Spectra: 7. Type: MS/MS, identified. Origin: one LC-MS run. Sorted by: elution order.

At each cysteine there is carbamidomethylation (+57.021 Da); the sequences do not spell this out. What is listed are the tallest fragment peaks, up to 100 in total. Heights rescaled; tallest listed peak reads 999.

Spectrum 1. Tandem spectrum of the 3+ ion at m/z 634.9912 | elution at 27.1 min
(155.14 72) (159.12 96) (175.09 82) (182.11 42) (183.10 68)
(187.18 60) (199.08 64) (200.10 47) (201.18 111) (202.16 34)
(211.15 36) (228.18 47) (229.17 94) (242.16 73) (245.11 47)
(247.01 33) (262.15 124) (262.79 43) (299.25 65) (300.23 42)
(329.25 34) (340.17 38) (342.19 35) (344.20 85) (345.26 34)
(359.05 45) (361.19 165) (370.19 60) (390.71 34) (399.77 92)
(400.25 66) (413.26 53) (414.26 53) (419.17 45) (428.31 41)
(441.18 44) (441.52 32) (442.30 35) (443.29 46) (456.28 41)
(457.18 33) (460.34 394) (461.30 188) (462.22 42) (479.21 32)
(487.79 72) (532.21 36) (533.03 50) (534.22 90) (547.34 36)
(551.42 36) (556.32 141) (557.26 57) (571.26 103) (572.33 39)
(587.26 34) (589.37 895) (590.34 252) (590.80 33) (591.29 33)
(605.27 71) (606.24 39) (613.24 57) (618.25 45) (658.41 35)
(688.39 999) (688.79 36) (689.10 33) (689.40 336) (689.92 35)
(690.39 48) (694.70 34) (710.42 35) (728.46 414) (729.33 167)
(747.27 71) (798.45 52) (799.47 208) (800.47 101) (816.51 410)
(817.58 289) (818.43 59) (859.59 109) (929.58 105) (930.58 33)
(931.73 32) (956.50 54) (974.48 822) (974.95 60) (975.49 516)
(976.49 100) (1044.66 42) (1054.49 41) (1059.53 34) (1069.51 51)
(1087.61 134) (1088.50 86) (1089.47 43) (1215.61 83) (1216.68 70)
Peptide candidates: {"KVAAADGDMDLQVEVVSR": 0.99}
Peak annotations: 175.09 y1 +R, 262.15 y2 +S, 361.19 y3 +V, 460.34 y4 +V, 589.37 y5 +E, 688.39 y6 +V, 816.51 y7 +Q, 929.58 y8 +L, 1044.66 y9 +D, 228.18 b2 +KV, 299.25 b3 +A, 370.19 b4 +A, 556.32 b6 +AD, 728.46 b8 +GD, 859.59 b9 +M, 974.48 b10 +D, 487.79 b10++, 1087.61 b11 +L, 1215.61 b12 +Q, 344.20 y3-NH3, 443.29 y4-NH3, 798.45 y7-H2O, 799.47 y7-NH3, 211.15 b2-NH3, 710.42 b8-H2O, 956.50 b10-H2O, 1069.51 b11-H2O, 557.26 b6 isotope, 590.34 y5 isotope, 729.33 b8 isotope, 800.47 y7-NH3 isotope, 930.58 y8 isotope, 1088.50 b11 isotope, 1216.68 b12 isotope

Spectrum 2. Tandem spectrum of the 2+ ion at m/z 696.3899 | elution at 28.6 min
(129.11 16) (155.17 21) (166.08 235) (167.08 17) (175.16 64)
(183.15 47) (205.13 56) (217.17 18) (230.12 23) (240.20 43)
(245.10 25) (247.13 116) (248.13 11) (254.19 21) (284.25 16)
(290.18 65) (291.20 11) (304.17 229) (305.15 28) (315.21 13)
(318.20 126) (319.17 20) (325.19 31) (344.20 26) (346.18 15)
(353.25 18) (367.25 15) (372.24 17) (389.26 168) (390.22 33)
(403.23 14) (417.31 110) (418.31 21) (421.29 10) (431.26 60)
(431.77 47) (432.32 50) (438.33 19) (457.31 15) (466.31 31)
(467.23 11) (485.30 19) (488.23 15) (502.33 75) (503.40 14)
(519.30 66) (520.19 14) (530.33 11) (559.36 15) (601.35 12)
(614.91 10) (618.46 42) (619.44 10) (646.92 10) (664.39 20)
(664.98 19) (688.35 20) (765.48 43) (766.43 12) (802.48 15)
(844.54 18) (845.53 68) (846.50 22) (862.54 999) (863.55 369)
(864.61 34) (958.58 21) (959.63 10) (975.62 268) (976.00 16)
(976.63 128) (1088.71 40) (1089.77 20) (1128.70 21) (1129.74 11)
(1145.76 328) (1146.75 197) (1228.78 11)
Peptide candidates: {"VM[+15.9949]GLLPFVSKER": 0.99}
Peak annotations: 175.16 y1 +R, 432.32 y3 +KE, 519.30 y4 +S, 618.46 y5 +V, 765.48 y6 +F, 862.54 y7 +P, 431.77 y7++, 975.62 y8 +L, 1145.76 y10 +GL, 247.13 b2 +VM[+15.9949], 417.31 b4 +GL, 958.58 y8-NH3, 1128.70 y10-NH3, 230.12 b2-NH3, 389.26 a4, 304.17 y2 or b3, 418.31 b4 isotope, 520.19 y4 isotope, 619.44 y5 isotope, 766.43 y6 isotope, 863.55 y7 isotope, 959.63 y8-NH3 isotope, 1129.74 y10-NH3 isotope, 1146.75 y10 isotope

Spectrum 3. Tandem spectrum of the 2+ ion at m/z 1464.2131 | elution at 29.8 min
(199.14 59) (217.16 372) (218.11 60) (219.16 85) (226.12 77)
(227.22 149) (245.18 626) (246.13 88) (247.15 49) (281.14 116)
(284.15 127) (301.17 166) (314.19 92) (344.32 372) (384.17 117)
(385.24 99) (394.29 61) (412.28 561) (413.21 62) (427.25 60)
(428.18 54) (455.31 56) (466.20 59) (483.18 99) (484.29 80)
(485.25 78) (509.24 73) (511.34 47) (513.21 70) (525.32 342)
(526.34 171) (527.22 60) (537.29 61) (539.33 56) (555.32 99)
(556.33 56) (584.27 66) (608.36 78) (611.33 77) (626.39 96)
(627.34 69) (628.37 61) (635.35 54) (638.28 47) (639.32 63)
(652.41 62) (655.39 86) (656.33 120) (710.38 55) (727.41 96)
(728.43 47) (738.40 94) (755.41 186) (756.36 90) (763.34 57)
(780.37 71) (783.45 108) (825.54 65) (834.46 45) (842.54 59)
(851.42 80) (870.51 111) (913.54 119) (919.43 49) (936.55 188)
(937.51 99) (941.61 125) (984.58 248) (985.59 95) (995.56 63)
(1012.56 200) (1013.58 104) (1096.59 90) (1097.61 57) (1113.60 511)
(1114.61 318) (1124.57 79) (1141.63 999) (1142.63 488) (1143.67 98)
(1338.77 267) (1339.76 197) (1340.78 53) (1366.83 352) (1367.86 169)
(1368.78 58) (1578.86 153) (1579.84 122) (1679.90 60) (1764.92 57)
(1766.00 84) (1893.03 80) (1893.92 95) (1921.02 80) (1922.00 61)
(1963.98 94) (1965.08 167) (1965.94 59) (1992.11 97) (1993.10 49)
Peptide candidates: {"RVEQAAQSAAEPQPDTLGAAPEGQPFVY": 0.99}
Peak annotations: 281.14 y2 +VY, 525.32 y4 +PF, 710.38 y6 +GQ, 936.55 y8 +PE, 584.27 b5, 655.39 b6 +A, 783.45 b7 +Q, 870.51 b8 +S, 941.61 b9 +A, 1012.56 b10 +A, 1141.63 b11 +E, 1366.83 b13 +PQ, 1578.86 b15 +PD, 1679.90 b16 +T, 1921.02 b19 +LGA, 1992.11 b20 +A, 635.35 y5-H2O, 919.43 y8-NH3, 638.28 b6-NH3, 995.56 b10-NH3, 1124.57 b11-NH3, 755.41 a7, 842.54 a8, 913.54 a9, 984.58 a10, 1113.60 a11, 1338.77 a13, 1764.92 a17, 1893.03 a19, 937.51 y8 isotope, 1013.58 b10 isotope, 1142.63 b11 isotope, 1367.86 b13 isotope, 1579.84 b15 isotope, 1922.00 b19 isotope, 1993.10 b20 isotope

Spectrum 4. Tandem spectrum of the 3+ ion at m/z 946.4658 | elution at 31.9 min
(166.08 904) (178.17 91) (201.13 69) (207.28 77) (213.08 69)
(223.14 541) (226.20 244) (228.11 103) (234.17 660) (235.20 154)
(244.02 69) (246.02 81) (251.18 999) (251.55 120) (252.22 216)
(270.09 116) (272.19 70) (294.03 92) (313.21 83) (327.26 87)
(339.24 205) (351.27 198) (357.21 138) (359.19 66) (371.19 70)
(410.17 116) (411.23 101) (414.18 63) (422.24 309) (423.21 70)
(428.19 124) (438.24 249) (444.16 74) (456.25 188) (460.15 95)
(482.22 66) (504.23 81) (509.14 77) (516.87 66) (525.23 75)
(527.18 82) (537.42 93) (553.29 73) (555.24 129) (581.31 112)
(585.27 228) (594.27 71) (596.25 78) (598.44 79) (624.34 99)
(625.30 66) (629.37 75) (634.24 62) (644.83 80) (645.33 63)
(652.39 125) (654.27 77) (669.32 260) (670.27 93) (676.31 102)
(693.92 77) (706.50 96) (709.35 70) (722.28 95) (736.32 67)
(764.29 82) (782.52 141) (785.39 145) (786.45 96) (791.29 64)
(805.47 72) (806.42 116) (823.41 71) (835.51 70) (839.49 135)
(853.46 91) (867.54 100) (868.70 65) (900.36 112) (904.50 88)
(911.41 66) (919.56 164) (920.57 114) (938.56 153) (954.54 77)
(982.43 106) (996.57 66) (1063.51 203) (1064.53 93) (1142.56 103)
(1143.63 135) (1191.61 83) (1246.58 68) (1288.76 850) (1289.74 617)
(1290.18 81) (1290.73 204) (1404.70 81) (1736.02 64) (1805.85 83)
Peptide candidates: {"IHPDGSVVNLAEAMDPKYDSLYAGFK": 0.99}
Peak annotations: 351.27 y3 +GFK, 422.24 y4 +A, 585.27 y5 +Y, 785.39 y7 +SL, 900.36 y8 +D, 1063.51 y9 +Y, 1191.61 y10 +K, 596.25 y10++, 1288.76 y11 +P, 644.83 y11++, 1805.85 y16, 251.18 b2 +IH, 706.50 b7, 805.47 b8 +V, 919.56 b9 +N, 460.15 b9++, 516.87 b10++ +L, 652.39 b13++ +AEA, 806.42 b22+++, 223.14 a2, 423.21 y4 isotope, 920.57 b9 isotope, 1064.53 y9 isotope, 1289.74 y11 isotope

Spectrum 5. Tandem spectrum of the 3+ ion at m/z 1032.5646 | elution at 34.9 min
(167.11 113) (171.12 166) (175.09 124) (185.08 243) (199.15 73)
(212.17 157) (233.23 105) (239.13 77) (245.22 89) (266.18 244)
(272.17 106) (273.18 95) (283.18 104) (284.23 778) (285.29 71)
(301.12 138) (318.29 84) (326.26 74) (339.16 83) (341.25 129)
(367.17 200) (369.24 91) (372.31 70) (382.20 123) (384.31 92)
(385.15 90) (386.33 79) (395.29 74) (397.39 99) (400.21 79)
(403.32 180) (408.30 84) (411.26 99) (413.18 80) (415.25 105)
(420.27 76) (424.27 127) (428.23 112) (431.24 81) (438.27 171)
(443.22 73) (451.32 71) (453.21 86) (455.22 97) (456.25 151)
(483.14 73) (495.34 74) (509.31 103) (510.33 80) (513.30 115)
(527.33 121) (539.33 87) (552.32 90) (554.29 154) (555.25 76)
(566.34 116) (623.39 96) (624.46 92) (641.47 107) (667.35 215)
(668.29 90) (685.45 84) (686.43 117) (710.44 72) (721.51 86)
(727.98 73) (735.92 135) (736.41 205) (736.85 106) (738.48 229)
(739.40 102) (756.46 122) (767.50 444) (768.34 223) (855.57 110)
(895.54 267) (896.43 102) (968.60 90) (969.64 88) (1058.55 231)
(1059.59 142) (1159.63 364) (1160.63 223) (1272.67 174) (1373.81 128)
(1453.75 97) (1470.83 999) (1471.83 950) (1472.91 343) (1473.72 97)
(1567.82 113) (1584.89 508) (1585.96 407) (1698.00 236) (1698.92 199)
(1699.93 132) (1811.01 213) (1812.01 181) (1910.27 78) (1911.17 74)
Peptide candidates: {"LGLFPSVTAAGTAVLLNPTLTYKGSATFER": 0.99}
Peak annotations: 175.09 y1 +R, 451.32 y3 +FE, 552.32 y4 +T, 623.39 y5 +A, 710.44 y6 +S, 767.50 y7 +G, 384.31 y7++, 895.54 y8 +K, 1058.55 y9 +Y, 1159.63 y10 +T, 1272.67 y11 +L, 1373.81 y12 +T, 1470.83 y13 +P, 735.92 y13++, 1584.89 y14 +N, 1698.00 y15 +L, 1811.01 y16 +L, 1910.27 y17 +V, 171.12 b2 +LG, 284.23 b3 +L, 431.24 b4 +F, 756.46 b16++, 1453.75 y13-NH3, 1567.82 y14-NH3, 266.18 b3-H2O, 403.32 a4, 686.43 a7, 768.34 y7 isotope, 896.43 y8 isotope, 1059.59 y9 isotope, 1160.63 y10 isotope, 1471.83 y13 isotope, 1585.96 y14 isotope, 1698.92 y15 isotope, 1812.01 y16 isotope, 1911.17 y17 isotope

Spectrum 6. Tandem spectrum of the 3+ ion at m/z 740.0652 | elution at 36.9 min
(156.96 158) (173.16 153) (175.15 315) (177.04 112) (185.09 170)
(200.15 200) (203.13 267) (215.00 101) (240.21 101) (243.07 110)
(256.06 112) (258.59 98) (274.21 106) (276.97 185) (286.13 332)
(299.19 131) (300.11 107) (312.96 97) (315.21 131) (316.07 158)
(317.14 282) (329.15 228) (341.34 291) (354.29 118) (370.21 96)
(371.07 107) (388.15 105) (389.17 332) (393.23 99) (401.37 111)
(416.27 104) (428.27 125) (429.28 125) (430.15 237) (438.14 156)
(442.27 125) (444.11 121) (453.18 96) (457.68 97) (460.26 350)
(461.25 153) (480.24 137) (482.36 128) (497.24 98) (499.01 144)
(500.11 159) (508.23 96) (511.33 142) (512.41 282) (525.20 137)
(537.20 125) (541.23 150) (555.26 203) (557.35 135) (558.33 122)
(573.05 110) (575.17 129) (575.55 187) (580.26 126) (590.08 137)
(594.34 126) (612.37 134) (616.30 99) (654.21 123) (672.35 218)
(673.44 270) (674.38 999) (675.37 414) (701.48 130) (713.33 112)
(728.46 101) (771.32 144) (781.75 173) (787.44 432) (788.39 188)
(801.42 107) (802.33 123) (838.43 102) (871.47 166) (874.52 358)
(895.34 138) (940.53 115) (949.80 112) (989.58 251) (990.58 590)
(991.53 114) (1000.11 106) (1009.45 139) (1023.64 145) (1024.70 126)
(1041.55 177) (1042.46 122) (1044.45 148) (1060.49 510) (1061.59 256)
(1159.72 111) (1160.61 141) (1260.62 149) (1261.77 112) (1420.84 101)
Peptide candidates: {"TTNLLEKASTVADSIVDALEK": 0.99}
Peak annotations: 389.17 y3 +LEK, 460.26 y4 +A, 575.17 y5 +D, 674.38 y6 +V, 787.44 y7 +I, 874.52 y8 +S, 989.58 y9 +D, 1060.49 y10 +A, 1260.62 y12 +TV, 838.43 y16++, 203.13 b2 +TT, 317.14 b3 +N, 430.15 b4 +L, 672.35 b6 +LE, 871.47 b8 +KA, 442.27 y4-H2O, 185.09 b2-H2O, 940.53 b9-H2O, 1041.55 b10-H2O, 175.15 a2, 580.26 y11++ or b11++, 675.37 y6 isotope, 788.39 y7 isotope, 1042.46 b10-H2O isotope, 1061.59 y10 isotope, 1261.77 y12 isotope

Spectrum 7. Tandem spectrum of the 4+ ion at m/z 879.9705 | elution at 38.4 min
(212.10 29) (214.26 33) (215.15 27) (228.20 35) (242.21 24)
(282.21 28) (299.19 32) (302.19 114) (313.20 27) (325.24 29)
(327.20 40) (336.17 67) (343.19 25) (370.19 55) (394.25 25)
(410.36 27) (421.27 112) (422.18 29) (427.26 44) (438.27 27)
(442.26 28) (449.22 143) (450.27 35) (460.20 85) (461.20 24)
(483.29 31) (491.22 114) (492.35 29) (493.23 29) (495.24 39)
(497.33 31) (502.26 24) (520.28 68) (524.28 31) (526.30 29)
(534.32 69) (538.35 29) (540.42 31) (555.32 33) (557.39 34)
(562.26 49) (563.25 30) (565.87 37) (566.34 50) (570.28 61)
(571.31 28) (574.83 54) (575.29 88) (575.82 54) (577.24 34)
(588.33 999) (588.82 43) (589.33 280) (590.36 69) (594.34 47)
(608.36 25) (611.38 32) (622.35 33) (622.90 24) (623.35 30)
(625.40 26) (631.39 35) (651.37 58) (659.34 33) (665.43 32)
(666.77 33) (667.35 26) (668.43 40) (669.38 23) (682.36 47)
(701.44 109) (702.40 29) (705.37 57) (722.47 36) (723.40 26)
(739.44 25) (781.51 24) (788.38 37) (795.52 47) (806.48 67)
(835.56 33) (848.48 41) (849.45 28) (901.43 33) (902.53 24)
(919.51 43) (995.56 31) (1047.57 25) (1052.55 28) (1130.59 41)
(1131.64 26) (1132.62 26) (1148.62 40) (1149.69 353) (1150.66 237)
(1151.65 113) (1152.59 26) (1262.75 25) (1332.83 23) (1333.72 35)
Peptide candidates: {"TSM[+15.9949]IAGQTLQTLALQGGVVNLAAIPGFFLPPSCK": 0.99}
Peak annotations: 394.25 y3 +SCK, 491.22 y4 +P, 588.33 y5 +P, 701.44 y6 +L, 848.48 y7 +F, 995.56 y8 +F, 1052.55 y9 +G, 1149.69 y10 +P, 1262.75 y11 +I, 1333.72 y12 +A, 336.17 b3 +TSM[+15.9949], 449.22 b4 +I, 520.28 b5 +A, 577.24 b6 +G, 705.37 b7 +Q, 806.48 b8 +T, 919.51 b9 +L, 460.20 b9++, 1047.57 b10 +Q, 1148.62 b11 +T, 570.28 y5-H2O, 502.26 b5-H2O, 788.38 b8-H2O, 1130.59 b11-H2O, 421.27 a4, 450.27 b4 isotope, 492.35 y4 isotope, 702.40 y6 isotope, 849.45 y7 isotope, 1150.66 y10 isotope

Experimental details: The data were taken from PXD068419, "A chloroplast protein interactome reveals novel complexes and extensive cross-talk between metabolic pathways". Sample organism: Chlamydomonas reinhardtii. Recorded for this sample: material: cells; genotype: expressing Venus-3xFLAG-tagged chloroplast protein; treatment: anti-FLAG affinity purification; medium: TP medium, air bubbling, 150 umol photons m-2 s-1 light; extract: FLAG pull-down eluate, in-gel tryptic digest. The protease used was trypsin. Acquisition instrument: Orbitrap Fusion Lumos. Fragment masses are of low resolution, good to about 0.5 m/z.